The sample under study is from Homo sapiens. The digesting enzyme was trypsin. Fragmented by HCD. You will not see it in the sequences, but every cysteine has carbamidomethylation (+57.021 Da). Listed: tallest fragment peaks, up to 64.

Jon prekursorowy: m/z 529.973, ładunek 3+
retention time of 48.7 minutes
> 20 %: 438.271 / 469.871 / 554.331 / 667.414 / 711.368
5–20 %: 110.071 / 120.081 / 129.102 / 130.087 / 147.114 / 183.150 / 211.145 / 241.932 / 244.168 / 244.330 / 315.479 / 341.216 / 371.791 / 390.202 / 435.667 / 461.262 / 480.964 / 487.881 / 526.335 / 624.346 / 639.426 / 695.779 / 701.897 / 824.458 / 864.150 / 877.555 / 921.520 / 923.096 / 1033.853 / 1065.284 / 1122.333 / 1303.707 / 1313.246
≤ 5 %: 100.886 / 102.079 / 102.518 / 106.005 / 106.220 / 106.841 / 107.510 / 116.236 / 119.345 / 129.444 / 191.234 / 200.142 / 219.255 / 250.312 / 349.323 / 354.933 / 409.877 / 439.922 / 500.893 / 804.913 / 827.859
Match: [+42.0106]-LRLEIPISGEPPPK (0.99)
Molecular formula: C73H122N18O21 | Share of listed intensity explained: 63% | Neutral mass: 1586.897 Da | Order taken from the database: L1-E4, G9-E10
Peak identities: y1-H2O = 129.102; y1-NH3 = 130.087; y1 = 147.114; int IP-CO = 183.150; int IP = 211.145; y2 = 244.168; y3 = 341.216; y4 = 438.271; y9^2 = 461.262; a4 = 526.335; b4 = 554.331; y6 = 624.346; a5 = 639.426; b5 = 667.414; y7 = 711.368; y8 = 824.458; b7 = 877.555; y9 = 921.520